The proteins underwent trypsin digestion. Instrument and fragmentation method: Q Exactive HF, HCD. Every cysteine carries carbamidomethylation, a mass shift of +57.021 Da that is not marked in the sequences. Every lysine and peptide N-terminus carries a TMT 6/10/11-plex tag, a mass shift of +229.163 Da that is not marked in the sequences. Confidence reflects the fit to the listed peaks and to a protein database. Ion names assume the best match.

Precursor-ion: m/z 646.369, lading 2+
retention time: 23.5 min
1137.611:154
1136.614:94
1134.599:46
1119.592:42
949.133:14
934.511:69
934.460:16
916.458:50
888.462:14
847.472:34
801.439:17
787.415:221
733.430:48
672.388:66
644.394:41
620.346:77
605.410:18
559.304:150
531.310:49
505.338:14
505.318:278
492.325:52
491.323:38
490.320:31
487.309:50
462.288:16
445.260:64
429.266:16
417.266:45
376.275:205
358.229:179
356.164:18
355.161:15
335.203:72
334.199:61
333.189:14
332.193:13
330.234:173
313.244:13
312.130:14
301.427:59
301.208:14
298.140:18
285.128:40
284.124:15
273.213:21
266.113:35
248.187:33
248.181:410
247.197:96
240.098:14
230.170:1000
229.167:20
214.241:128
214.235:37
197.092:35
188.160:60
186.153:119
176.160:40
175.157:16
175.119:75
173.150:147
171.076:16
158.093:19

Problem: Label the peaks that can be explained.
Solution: 376.275 -> y1, 505.318 -> y2, 620.346 -> y3, 733.430 -> y4, 847.472 -> y5, 934.511 -> y6, 358.229 -> b1, 445.260 -> b2, 559.304 -> b3, 672.388 -> b4, 787.415 -> b5, 916.458 -> b6, 487.309 -> y2-H2O, 330.234 -> a1, 417.266 -> a2, 531.310 -> a3, 644.394 -> a4, 888.462 -> a6, 230.170 -> tag ion

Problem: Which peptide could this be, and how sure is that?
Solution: QSNLDEK [99%]

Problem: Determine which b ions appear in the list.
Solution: b1, b2, b3, b4, b5 and b6.

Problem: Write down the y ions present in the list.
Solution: y1, y2, y3, y4, y5 and y6.

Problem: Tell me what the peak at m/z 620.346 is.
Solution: The signal at m/z 620.346 is annotated y3: the last 3 residues (DEK), charge 1+.